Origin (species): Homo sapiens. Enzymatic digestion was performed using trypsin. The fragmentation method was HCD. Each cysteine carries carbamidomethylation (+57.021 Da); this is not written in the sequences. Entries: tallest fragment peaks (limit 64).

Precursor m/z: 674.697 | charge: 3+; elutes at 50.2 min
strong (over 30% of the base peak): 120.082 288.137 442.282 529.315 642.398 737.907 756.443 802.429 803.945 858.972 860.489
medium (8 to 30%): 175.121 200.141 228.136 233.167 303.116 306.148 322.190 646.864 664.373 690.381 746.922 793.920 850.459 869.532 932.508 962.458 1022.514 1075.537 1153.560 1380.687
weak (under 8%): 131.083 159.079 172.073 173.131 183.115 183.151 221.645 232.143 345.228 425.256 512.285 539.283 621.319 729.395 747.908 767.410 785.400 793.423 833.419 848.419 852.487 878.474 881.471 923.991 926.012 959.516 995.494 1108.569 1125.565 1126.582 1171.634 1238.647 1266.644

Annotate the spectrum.
175.121 is y1, 232.143 is y2, 345.228 is y3, 442.282 is y4, 221.645 is y4(2+), 529.315 is y5, 642.398 is y6, 756.443 is y7, 869.532 is y8, 1171.634 is y11, 664.373 is y12(2+), 737.907 is y13(2+), 802.429 is y14(2+), 858.972 is y15(2+), 932.508 is y16(2+), 159.079 is b2, 306.148 is b3, 1022.514 is b9, 1153.560 is b10, 1266.644 is b11, 1380.687 is b12, 425.256 is y4-17, 512.285 is y5-17, 729.395 is y13-17(2+), 793.423 is y14-18(2+), 793.920 is y14-17(2+), 850.459 is y15-17(2+), 923.991 is y16-17(2+), 288.137 is b3-18, 131.083 is a2, 1125.565 is a10, 1238.647 is a11, 172.073 is internal-NG, 200.141 is internal-LN-28, 228.136 is internal-LN, 303.116 is internal-NGM, 120.082 is F immonium

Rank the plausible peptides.
GTFIEFRNGMLNISPIGR, almost certain, 99%

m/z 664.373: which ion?
The annotation at m/z 664.373 is y12(2+), which stands for the last 12 residues (RNGMLNISPIGR), charge 2+.